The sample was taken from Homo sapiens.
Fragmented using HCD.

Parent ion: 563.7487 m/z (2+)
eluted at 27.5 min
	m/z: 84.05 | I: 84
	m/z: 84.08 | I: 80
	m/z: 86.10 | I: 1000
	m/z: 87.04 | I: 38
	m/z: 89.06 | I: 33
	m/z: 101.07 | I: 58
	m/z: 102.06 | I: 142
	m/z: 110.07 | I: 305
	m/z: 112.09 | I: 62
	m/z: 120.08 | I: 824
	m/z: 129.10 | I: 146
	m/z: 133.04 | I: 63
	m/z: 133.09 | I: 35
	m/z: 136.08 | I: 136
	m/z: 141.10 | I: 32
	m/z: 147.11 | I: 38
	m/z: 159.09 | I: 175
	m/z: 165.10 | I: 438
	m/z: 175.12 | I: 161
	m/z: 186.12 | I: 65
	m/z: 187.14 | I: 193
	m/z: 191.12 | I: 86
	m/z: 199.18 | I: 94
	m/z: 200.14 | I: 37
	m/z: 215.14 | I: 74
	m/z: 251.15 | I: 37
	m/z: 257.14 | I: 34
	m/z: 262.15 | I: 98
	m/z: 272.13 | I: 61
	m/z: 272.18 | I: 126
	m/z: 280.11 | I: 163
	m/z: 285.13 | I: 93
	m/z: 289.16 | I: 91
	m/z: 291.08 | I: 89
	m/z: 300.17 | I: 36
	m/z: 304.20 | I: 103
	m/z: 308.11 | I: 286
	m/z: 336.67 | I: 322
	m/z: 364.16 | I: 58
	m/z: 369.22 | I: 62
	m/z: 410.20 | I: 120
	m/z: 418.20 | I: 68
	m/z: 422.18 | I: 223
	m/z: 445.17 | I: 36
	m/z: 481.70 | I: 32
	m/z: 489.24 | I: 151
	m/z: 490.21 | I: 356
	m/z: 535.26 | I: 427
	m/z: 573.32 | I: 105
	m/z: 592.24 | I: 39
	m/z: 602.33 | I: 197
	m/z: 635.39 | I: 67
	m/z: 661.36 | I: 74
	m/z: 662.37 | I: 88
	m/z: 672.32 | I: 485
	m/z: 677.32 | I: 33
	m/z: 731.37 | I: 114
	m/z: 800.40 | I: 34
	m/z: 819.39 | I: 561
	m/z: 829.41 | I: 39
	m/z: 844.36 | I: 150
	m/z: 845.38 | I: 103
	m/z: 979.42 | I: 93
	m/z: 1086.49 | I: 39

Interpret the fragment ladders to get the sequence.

From precursor m/z 563.7487 and charge 2+, the neutral mass comes to 1125.483 Da.

y series | from C-terminus | start H2O + H+ (19.018):
y1 175.12: +156.10 = R
y2 262.15: +87.03 = S
y3 422.18: +160.03 = C(+57.02)
y4 535.26: +113.08 = L/I
y5 672.32: +137.06 = H
y6 819.39: +147.07 = F
y7 979.42: +160.03 = C(+57.02)
From the end of the y ladder to the whole peptide (MH+): 147.07 = F

Beginning at a proton (1.007), read the b ions from the N-terminus:
b2 308.11: +307.10 = maybe C(+57.02) + F; order not shown
b4 592.24: +284.13 = maybe F + H; order not shown

Sequence matched: FC(cam)FHLC(cam)SR (theoretical mass 1125.485 Da). The ladders do not distinguish L from I.

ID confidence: very strong
Assignments:
86.10 imm(L/I)
110.07 imm(H)
112.09 imm(R-17)
120.08 imm(F)
133.04 imm(C(cam))
175.12 y1
251.15 int(HL)
257.14 int(FH-28)
262.15 y2
280.11 a2
285.13 int(FH)
308.11 b2
336.67 y5^2+
410.20 y6^2+
422.18 y3
445.17 int(C(cam)FH)
481.70 y7-17^2+
490.21 y7^2+
535.26 y4
592.24 b4
672.32 y5
819.39 y6
979.42 y7